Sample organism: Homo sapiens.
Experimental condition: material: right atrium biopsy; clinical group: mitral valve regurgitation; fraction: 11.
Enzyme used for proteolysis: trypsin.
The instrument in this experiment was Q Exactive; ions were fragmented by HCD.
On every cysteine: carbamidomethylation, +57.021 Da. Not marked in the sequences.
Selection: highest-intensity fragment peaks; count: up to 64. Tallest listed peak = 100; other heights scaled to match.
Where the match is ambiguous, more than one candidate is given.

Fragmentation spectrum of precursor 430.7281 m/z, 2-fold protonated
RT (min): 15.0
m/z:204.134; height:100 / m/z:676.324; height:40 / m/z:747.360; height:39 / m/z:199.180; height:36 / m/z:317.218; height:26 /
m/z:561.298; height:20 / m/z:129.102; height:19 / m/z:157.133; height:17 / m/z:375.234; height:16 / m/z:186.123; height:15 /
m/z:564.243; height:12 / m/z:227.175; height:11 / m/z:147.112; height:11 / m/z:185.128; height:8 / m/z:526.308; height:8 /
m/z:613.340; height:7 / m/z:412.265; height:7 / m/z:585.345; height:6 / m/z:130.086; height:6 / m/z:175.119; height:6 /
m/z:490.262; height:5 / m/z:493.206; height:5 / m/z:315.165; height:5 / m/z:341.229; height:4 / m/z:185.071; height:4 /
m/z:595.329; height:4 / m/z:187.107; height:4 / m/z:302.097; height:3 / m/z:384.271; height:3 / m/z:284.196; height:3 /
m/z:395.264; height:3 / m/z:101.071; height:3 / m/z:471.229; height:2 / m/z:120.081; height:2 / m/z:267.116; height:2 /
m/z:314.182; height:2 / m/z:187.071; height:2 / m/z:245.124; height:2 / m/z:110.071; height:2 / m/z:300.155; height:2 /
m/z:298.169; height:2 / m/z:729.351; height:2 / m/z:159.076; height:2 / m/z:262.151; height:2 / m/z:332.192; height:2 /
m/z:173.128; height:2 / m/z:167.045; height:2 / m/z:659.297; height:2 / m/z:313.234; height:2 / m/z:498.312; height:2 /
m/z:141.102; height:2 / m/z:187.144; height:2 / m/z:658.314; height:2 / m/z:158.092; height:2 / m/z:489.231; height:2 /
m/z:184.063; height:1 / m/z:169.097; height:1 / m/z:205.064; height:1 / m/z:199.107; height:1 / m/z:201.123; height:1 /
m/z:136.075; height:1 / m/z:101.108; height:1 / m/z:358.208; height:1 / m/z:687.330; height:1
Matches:
  IADADLSR (very high)
Elemental formula: C35H61N11O14 | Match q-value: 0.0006 | Protein: Isoform 3 of Aspartyl/asparaginyl beta-hydroxylase (ASPH, Q12797-3) | Residues: 148-155 | Taxon: Homo sapiens | Observed mass: 859.442 Da | Residues whose order the peaks leave open: none
Labelled peaks:
- 175.119: y1
- 262.151: y2
- 375.234: y3
- 490.262: y4
- 561.298: y5
- 676.324: y6
- 747.360: y7
- 185.128: b2
- 300.155: b3
- 158.092: y1-NH3
- 245.124: y2-NH3
- 358.208: y3-NH3
- 658.314: y6-H2O
- 659.297: y6-NH3
- 729.351: y7-H2O
- 157.133: a2
- 302.097: internal DAD